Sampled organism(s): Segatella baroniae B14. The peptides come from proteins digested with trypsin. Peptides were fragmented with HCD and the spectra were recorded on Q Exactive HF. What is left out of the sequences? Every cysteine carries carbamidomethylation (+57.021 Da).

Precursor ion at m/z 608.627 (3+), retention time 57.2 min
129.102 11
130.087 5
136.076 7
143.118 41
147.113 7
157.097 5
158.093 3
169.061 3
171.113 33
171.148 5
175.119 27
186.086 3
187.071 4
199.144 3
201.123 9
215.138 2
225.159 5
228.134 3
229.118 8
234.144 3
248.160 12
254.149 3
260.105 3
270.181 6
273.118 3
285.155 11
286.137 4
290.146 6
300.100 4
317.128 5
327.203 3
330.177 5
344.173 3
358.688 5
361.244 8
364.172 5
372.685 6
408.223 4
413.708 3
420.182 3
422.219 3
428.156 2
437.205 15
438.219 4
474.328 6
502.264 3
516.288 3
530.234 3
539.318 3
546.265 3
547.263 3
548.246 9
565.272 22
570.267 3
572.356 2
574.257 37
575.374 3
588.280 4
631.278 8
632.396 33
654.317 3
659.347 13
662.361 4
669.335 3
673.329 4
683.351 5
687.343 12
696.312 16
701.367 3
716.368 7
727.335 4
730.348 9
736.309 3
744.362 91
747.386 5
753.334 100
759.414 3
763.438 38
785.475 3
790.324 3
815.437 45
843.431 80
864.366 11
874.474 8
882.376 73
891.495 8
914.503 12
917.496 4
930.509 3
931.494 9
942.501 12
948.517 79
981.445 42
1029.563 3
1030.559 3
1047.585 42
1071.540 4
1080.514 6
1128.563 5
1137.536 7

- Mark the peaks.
  175.119 is y1, 290.146 is y2, 565.272 is y4, 696.312 is y5, 753.334 is y6, 882.376 is y7, 981.445 is y8, 1080.514 is y9, 1137.536 is y10, 574.257 is b5, 687.343 is b6, 344.173 is b6(2+), 744.362 is b7, 372.685 is b7(2+), 843.431 is b8, 422.219 is b8(2+), 942.501 is b9, 1071.540 is b10, 1128.563 is b11, 158.093 is y1-17, 273.118 is y2-17, 547.263 is y4-18, 548.246 is y4-17, 736.309 is y6-17, 864.366 is y7-18, 669.335 is b6-18, 727.335 is b7-17, 364.172 is b7-17(2+), 413.708 is b8-17(2+), 546.265 is a5, 659.347 is a6, 716.368 is a7, 815.437 is a8, 914.503 is a9, 129.102 is internal GV-28, 157.097 is internal GV, 169.061 is internal EG-18, 171.148 is internal VV-28, 187.071 is internal EG, 199.144 is internal VV, 201.123 is internal VE-28, 228.134 is internal NI, 229.118 is internal VE, 260.105 is internal MQ, 285.155 is internal NIG, 286.137 is internal VEG, 317.128 is internal GMQ

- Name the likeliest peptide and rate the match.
  SRDTNIGVVEGMQFDR
Est. probability: 99%
Probable second peptide in the scan: AVVGQMGTLITK [z=2] - 147.113 is y1, 171.113 is b2, 248.160 is y2, 270.181 is b3, 327.203 is b4, 361.244 is y3, 474.328 is y4, 575.374 is y5, 632.396 is y6, 763.438 is y7, 891.495 is y8, 948.517 is y9, 1047.585 is y10